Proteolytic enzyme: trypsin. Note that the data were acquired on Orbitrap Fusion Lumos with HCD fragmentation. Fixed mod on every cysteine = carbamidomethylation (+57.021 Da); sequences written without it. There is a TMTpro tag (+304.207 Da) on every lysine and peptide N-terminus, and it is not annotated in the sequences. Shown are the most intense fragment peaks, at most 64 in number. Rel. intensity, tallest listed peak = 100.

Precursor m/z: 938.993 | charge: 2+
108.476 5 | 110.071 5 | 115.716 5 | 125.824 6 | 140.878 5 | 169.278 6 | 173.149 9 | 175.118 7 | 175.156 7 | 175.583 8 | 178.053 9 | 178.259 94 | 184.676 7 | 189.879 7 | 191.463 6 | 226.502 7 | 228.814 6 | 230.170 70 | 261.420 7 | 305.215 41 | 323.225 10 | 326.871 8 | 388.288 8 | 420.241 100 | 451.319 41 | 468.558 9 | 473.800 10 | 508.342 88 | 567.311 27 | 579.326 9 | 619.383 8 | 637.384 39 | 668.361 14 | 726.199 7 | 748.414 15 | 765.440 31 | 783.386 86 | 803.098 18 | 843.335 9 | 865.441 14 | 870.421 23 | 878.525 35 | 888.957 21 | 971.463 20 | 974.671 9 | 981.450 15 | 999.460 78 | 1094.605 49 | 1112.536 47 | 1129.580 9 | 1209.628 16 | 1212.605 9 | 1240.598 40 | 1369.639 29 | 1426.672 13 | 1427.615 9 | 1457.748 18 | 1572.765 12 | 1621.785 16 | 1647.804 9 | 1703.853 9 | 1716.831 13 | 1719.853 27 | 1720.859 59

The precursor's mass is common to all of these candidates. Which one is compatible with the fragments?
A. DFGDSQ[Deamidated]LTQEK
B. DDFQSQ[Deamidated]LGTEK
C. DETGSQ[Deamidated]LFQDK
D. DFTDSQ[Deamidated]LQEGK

D, sequence DFTDSQ[Deamidated]LQEGK. Matched b and y ion counts: 5 for A, 4 for B, 4 for C and 18 for D.

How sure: 99%
Peaks accounted for: 451.319 y1; 508.342 y2; 637.384 y3; 765.440 y4; 878.525 y5; 1094.605 y7; 1209.628 y8; 1457.748 y10; 420.241 b1; 567.311 b2; 668.361 b3; 783.386 b4; 870.421 b5; 999.460 b6; 1112.536 b7; 1240.598 b8; 1369.639 b9; 1426.672 b10; 619.383 y3-H2O; 748.414 y4-NH3; 981.450 b6-H2O; 971.463 a6; 1212.605 a8; 305.215 intact tag